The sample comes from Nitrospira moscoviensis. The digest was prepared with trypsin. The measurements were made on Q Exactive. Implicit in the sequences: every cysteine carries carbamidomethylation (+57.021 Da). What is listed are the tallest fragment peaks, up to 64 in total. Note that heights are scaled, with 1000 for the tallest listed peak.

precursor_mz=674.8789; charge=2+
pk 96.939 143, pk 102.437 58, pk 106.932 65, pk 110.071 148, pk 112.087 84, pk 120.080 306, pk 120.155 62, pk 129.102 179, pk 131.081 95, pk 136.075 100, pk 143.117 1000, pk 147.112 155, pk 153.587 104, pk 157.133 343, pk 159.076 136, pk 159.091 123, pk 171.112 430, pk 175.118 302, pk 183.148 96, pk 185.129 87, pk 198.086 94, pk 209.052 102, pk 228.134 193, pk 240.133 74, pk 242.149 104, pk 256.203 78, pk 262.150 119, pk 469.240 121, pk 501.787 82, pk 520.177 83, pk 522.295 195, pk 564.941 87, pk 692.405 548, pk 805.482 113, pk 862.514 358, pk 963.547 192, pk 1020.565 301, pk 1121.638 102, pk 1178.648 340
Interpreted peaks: {"175.12": "y(1) +R", "262.15": "y(2) +S", "522.30": "y(4) +FL", "692.41": "y(6) +GL", "805.48": "y(7) +L", "862.51": "y(8) +G", "963.55": "y(9) +T", "1020.57": "y(10) +G", "1121.64": "y(11) +T", "1178.65": "y(12) +G", "171.11": "b(2) +AV", "228.13": "b(3) +G", "501.79": "y(10)-H2O 2+", "469.24": "b(6)-H2O", "143.12": "a(2)", "131.08": "int. GT-CO", "159.08": "int. GT", "112.09": "R-NH3 immonium", "120.08": "F immonium"}
Leading candidate: AVGTGTGLGLFLSR (very high, 99%)
Mods: none | Formula: C60H101N17O18 | Calculated mass: 1347.7510 Da | Precursor error: -5.8 ppm | Matched intensity: 69% | Bonds covered: 10 of 13 | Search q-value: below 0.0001 | Protein: histidine kinase (NITMOv2_1163, A0A0K2G9Q6) | Species: Nitrospira moscoviensis | Order not fixed by the main ion series: A1-V2, G9-L10, F11-L12